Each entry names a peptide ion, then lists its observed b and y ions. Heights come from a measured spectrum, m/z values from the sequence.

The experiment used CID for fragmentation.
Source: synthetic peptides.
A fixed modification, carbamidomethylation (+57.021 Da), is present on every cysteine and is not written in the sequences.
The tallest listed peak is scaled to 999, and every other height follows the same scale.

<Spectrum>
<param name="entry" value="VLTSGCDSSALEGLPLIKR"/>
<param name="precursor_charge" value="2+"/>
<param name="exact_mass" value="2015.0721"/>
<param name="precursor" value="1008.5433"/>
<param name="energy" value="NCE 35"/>
<moz>303.21 314.21 401.24 416.30 458.26 529.38 555.36 618.29 626.43 642.39 699.90 733.32 739.52 779.92 796.54 808.43 820.35 851.94 902.47 907.38 921.49 925.58 959.01 978.42 1038.67 1091.50 1109.70 1196.74 1220.55 1277.57 1283.77 1390.65 1398.80 1487.70 1558.83 1600.79 1615.85 1702.88 1713.87 1803.93 1841.97</moz>
<ab>33 7 12 54 13 32 11 26 999 55 10 118 115 60 725 121 34 269 577 68 6 414 66 88 280 52 217 192 72 51 453 122 130 4 47 17 65 38 27 30 12</ab>
<ann>"y2" "b3" "b4" "y3" "b5" "y4" "y10++" "b6" "y5" "y12++" "y13++" "b7" "y6" "y14++" "y7" "y15++" "b8" "y16++" "y17++" "b9" "b18++" "y8" "y18++" "b10" "y9" "b11" "y10" "y11" "b12" "b13" "y12" "b14" "y13" "b15" "y14" "b16" "y15" "y16" "b17" "y17" "b18"</ann>
</Spectrum>

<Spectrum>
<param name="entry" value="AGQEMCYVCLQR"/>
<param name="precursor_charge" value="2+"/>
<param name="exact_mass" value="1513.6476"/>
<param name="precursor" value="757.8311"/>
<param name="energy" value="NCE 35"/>
<moz>257.12 303.18 386.17 416.26 499.73 517.21 565.25 576.29 675.36 677.24 693.80 722.31 838.42 840.30 939.37 998.45 1099.40 1129.50 1212.48 1258.54 1340.54 1386.60</moz>
<ab>42 137 85 141 42 175 12 999 379 137 115 110 375 192 545 638 134 335 159 174 236 5</ab>
<ann>"b3" "y2" "b4" "y3" "y7++" "b5" "y8++" "y4" "y5" "b6" "y10++" "y11++" "y6" "b7" "b8" "y7" "b9" "y8" "b10" "y9" "b11" "y10"</ann>
</Spectrum>

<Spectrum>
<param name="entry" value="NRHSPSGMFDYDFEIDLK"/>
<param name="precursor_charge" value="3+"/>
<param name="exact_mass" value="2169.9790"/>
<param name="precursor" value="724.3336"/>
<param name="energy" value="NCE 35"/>
<moz>248.12 260.20 271.15 296.65 309.18 340.17 368.68 375.22 408.21 434.20 440.23 488.31 495.24 507.73 521.76 565.25 579.27 592.30 617.35 646.78 652.81 679.33 704.29 718.33 736.35 746.84 764.42 777.83 790.35 838.88 842.35 867.39 879.45 882.40 898.89 950.92 956.40 1012.94 1014.46 1042.51 1129.48 1157.54 1292.55 1304.60 1407.57 1435.65 1492.67 1554.64 1579.70 1676.75</moz>
<ab>2 199 60 9 6 56 208 108 72 397 6 102 205 324 29 898 34 14 134 356 95 66 359 39 80 18 279 131 13 225 356 217 360 119 114 46 999 168 143 391 58 386 11 187 16 11 19 2 9 2</ab>
<ann>"b4++" "y2" "b2" "b5++" "y5++" "b6++" "b7++" "y3" "b3" "b8++" "y7++" "y4" "b4" "b9++" "y8++" "b10++" "y9++" "b5" "y5" "b11++" "y10++" "b6" "b12++" "y11++" "b7" "y12++" "y6" "b13++" "y13++" "y14++" "b14++" "b8" "y7" "y15++" "b15++" "y16++" "b16++" "b17++" "b9" "y8" "b10" "y9" "b11" "y10" "b12" "y11" "y12" "b13" "y13" "y14"</ann>
</Spectrum>

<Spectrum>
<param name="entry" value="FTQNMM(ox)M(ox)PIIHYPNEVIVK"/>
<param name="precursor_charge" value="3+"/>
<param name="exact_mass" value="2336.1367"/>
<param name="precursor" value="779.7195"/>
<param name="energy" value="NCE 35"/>
<moz>246.18 249.12 294.19 351.21 359.27 377.18 458.33 481.27 491.22 549.80 587.38 606.34 622.27 701.42 711.41 769.30 770.34 784.93 798.47 858.45 916.34 923.97 940.41 961.54 980.99 989.95 1013.39 1045.02 1046.49 1095.54 1096.02 1098.59 1211.68 1239.56 1324.76 1376.62 1421.82 1539.68 1715.89</moz>
<ab>24 37 48 13 127 48 43 16 75 102 46 118 167 68 674 306 918 80 121 999 142 533 68 166 986 49 95 220 125 58 58 100 39 58 42 3 12 2 6</ab>
<ann>"y2" "b2" "y5++" "y6++" "y3" "b3" "y4" "y8++" "b4" "y9++" "y5" "y10++" "b5" "y6" "y12++" "b6" "b12++" "y13++" "y7" "y14++" "b7" "y15++" "b15++" "y8" "y16++" "b16++" "b8" "y17++" "b17++" "y18++" "b18++" "y9" "y10" "b10" "y11" "b11" "y12" "b12" "y14"</ann>
</Spectrum>

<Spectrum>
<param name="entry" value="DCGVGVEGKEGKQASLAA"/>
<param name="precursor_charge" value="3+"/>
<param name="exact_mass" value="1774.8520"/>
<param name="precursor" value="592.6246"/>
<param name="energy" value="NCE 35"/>
<moz>161.09 274.18 276.06 333.09 361.21 373.21 432.15 432.25 451.71 489.18 501.78 516.23 530.29 544.74 560.30 608.78 644.35 672.81 672.86 688.40 708.33 717.29 722.39 745.42 750.90 751.85 774.31 808.39 830.92 843.91 874.46 902.40 1002.56 1031.45 1059.58 1088.47 1188.62 1216.56 1287.69 1344.62 1344.71 1415.66 1502.69</moz>
<ab>1 11 102 57 9 5 129 129 12 34 26 41 89 54 80 13 57 421 421 23 81 62 104 25 999 200 19 708 11 579 11 11 2 7 1 4 1 1 1 1 1 1 1</ab>
<ann>"y2" "y3" "b2" "b3" "y4" "y8++" "b4" "y5" "b9++" "b5" "y10++" "b10++" "y11++" "b11++" "y6" "b12++" "y13++" "b13++" "y14++" "y7" "b14++" "b7" "y15++" "y8" "y16++" "b15++" "b8" "b16++" "y17++" "b17++" "y9" "b9" "y10" "b10" "y11" "b11" "y12" "b12" "y13" "b13" "y14" "b14" "b15"</ann>
</Spectrum>

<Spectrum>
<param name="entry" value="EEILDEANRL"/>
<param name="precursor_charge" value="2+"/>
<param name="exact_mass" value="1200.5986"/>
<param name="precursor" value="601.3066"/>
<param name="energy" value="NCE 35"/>
<moz>259.09 288.20 359.18 372.18 402.25 415.72 472.26 473.28 485.26 535.76 717.35 729.33 800.37 830.44 914.41 943.52 1070.51 1072.56</moz>
<ab>126 117 22 160 321 77 231 469 121 735 999 65 46 483 29 192 32 6</ab>
<ann>"b2" "y2" "y6++" "b3" "y3" "y7++" "y8++" "y4" "b4" "b9++" "y6" "b6" "b7" "y7" "b8" "y8" "b9" "y9"</ann>
</Spectrum>

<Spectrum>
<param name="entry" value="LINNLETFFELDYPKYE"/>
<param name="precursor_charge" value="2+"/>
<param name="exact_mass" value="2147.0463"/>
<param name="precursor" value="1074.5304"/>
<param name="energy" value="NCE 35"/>
<moz>311.12 341.22 439.22 455.26 536.27 568.35 602.28 675.82 697.39 699.33 726.34 790.86 798.44 814.36 847.40 904.42 919.47 927.45 945.50 961.45 1001.00 1056.49 1092.57 1203.56 1221.61 1334.70 1350.63 1449.73 1451.67 1580.72 1612.79 1693.80 1709.84 1807.84 1837.94 1921.89</moz>
<ab>12 17 122 52 999 133 4 1 69 649 2 3 74 398 12 4 28 427 161 112 220 262 98 549 162 178 205 366 512 351 456 53 12 30 13 30</ab>
<ann>"y2" "b3" "y3" "b4" "y4" "b5" "y9++" "y10++" "b6" "y5" "y11++" "y12++" "b7" "y6" "y13++" "y14++" "b15++" "y7" "b8" "y15++" "b16++" "y8" "b9" "y9" "b10" "b11" "y10" "b12" "y11" "y12" "b13" "y13" "b14" "y14" "b15" "y15"</ann>
</Spectrum>